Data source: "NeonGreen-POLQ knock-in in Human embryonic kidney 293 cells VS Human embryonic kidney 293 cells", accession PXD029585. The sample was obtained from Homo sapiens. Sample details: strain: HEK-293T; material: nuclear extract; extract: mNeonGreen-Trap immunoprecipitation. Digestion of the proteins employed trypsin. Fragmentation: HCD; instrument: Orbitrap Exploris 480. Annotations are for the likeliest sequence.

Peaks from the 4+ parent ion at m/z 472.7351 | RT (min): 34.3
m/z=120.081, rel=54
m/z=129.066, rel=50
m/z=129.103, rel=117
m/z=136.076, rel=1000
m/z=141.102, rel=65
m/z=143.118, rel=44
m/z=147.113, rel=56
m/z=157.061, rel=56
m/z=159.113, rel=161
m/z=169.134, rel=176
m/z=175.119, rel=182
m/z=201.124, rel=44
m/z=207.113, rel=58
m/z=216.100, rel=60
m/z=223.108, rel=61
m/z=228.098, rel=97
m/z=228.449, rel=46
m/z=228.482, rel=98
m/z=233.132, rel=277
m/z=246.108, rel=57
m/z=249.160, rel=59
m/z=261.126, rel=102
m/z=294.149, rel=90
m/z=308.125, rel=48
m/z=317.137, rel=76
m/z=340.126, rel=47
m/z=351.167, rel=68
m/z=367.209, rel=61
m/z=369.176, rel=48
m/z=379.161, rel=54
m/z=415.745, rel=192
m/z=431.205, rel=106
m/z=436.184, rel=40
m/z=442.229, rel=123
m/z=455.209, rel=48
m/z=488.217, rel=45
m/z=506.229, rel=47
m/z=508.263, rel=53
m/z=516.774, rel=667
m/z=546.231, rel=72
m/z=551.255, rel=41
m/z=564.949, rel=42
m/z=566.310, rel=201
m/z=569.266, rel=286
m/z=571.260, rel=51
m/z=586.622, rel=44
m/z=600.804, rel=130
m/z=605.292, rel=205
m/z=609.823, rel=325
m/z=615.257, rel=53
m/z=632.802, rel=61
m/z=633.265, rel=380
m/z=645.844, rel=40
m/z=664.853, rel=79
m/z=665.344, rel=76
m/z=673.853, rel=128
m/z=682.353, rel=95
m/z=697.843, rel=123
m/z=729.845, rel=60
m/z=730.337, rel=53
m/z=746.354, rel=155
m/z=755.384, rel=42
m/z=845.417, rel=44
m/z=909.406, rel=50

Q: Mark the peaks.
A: 129.066 internal GA; 136.076 imm. Y; 175.119 y1; 223.108 a2; 308.125 b3; 351.167 a4; 379.161 b4; 415.745 y6^2+; 508.263 y8-17^2+; 516.774 y8^2+; 566.310 y9^2+; 609.823 y10^2+; 664.853 y12-18^2+; 665.344 y12-17^2+; 673.853 y12^2+; 755.384 y13^2+

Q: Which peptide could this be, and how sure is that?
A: YSGAYGASVSDEELKRR
Assignment confidence: confident, 99%
Another precursor seems to contribute: M(ox)LSSAYISDHM(ox)K [z=3] - 147.113 y1; 261.126 b2; 294.149 y2; 431.205 y3; 506.229 b5; 546.231 y4; 633.265 y5; 746.354 y6; 909.406 y7